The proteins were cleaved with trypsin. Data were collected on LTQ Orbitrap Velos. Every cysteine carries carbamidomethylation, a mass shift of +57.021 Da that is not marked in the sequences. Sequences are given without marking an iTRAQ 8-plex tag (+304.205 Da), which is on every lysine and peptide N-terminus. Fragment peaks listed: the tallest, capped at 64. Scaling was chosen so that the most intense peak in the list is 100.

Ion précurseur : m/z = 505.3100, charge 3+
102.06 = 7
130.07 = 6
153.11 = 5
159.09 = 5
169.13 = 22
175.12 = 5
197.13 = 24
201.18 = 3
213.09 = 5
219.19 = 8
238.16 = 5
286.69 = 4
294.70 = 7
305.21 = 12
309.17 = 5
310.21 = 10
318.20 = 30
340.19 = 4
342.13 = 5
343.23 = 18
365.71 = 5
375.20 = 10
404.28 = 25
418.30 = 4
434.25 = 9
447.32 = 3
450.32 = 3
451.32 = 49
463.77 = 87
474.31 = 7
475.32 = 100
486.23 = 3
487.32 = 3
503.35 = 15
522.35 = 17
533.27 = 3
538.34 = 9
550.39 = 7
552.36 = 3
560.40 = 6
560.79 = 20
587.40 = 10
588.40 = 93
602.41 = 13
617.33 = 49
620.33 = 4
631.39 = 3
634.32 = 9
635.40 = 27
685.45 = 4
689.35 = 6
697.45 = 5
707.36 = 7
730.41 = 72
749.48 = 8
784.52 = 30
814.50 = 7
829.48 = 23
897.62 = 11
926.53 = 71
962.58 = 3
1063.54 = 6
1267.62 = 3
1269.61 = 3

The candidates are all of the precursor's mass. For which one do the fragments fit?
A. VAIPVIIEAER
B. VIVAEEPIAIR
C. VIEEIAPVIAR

Candidate A: VAIPVIIEAER. A count of matched b and y ions gives 15 for A, 2 for B and 2 for C.

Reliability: firm, 99%
Annotated peaks: immonium E at 102.06, internal PV-CO at 169.13, y1 at 175.12, internal PV at 197.13, y5 2+ at 309.17, internal IPV at 310.21, y6 2+ at 365.71, y3 at 375.20, b1 at 404.28, a2 at 447.32, y8 2+ at 463.77, b2 at 475.32, y4-H2O at 486.23, a3 at 560.40, b3 at 588.40, y5 at 617.33, b4 at 685.45, y6 at 730.41, b5 at 784.52, y7 at 829.48, b6 at 897.62, y8 at 926.53